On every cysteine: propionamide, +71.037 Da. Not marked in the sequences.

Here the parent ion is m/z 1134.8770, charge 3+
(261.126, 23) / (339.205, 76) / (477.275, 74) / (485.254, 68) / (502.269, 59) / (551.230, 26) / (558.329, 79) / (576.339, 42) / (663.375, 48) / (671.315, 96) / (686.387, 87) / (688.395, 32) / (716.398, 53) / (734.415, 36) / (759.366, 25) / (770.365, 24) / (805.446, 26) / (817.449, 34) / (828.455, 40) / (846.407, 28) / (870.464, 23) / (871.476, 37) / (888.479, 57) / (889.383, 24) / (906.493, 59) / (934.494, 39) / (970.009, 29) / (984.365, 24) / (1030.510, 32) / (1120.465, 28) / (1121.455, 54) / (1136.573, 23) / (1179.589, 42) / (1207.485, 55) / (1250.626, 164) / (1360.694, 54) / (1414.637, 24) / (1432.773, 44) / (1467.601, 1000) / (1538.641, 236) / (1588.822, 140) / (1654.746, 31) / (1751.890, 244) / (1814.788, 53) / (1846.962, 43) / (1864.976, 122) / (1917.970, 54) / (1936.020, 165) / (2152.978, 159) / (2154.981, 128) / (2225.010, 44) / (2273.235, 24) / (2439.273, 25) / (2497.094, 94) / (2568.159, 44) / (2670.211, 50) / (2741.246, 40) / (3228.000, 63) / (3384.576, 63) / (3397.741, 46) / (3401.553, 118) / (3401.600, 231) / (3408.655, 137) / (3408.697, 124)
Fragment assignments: 485.254 [y3 +YFR], 671.315 [y5 +GE], 889.383 [y7 +SM], 1120.465 [y9 +GC], 1207.485 [y10 +S], 1467.601 [y12 +PY], 1538.641 [y13 +A], 1814.788 [y15 +YL], 2152.978 [y18 +PLQ], 2497.094 [y22], 2568.159 [y23 +A], 477.275 [b4], 576.339 [b5 +V], 663.375 [b6 +S], 734.415 [b7 +A], 906.493 [b9 +TA], 1179.589 [b12 +SDA], 1250.626 [b13 +A], 1588.822 [b16 +PLQ], 1751.890 [b17 +Y], 1864.976 [b18 +L], 1936.020 [b19 +A], 558.329 [b5-H2O], 716.398 [b7-H2O], 817.449 [b8-H2O], 888.479 [b9-H2O], 1846.962 [b18-H2O], 1917.970 [b19-H2O], 261.126 [internal PY], 339.205 [internal PLQ], 502.269 [internal PLQY], 686.387 [internal PLQYLA]
Best match: YTIVVSATASDAAPLQYLAPYSGCSMGEYFR, probability 99%
Modified residues: only the fixed ones; Chemical formula: C153H228N36O48S2; Monoisotopic mass: 3401.5948 Da; Cleavages seen: 17 of 30; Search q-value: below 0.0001

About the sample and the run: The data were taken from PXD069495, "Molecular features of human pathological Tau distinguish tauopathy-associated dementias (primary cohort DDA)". The biological material was derived from Homo sapiens. Digestion protease: trypsin. The instrument in this experiment was timsTOF Pro.